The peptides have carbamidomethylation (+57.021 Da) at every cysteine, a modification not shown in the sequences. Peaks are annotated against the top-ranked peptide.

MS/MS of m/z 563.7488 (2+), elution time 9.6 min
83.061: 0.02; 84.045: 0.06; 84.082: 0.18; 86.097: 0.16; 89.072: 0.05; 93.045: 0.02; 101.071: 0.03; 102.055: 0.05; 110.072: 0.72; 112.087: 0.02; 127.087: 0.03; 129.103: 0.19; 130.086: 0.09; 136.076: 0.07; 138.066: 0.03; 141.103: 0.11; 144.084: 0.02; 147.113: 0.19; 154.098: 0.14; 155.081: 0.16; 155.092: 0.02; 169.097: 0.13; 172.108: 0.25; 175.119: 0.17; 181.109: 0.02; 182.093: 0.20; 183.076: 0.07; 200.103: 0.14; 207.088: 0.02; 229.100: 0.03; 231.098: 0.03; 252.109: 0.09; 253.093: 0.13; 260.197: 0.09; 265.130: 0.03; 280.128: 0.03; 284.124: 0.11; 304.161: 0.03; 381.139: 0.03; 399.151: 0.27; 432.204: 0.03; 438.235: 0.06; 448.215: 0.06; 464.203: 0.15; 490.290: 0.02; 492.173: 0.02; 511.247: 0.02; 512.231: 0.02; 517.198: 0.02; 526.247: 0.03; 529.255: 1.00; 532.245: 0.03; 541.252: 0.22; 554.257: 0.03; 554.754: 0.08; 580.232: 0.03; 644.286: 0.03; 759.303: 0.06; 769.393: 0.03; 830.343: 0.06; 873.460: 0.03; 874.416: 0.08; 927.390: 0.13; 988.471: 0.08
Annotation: immonium Q-NH3 = 84.05, a1 = 101.07, immonium R-NH3 = 112.09, a2 = 172.11, y1 = 175.12, b2-H2O = 182.09, b2-NH3 = 183.08, b2 = 200.10, b3-NH3 = 280.13, internal-PAD = 284.12, internal-PADD = 399.15, y3 = 432.20, y8²⁺ = 464.20, y4-H2O = 511.25, y4-NH3 = 512.23, y4 = 529.26, prec-H2O²⁺ = 554.75, b6-H2O = 580.23, y5 = 644.29, y6 = 759.30, y7 = 830.34, y8 = 927.39
Proposed peptide: QAPADDPPCR, 0.99
Formula: C45H71N15O17S; Matched intensity: 45%; Protein match: Non-ribosomal peptide synthase (MXAN_4595, Q1D3L0); Location: 599-608; Species: Myxococcus xanthus; Neutral mass: 1125.483 Da; Residues whose order the peaks leave open: Q1-A2, P8-C9

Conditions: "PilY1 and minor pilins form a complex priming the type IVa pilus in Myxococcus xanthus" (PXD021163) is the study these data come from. Derived from Myxococcus xanthus DK 1622. Sample conditions: strain: DK1622 derivative. Enzyme used for proteolysis: trypsin. Recorded on Q Exactive.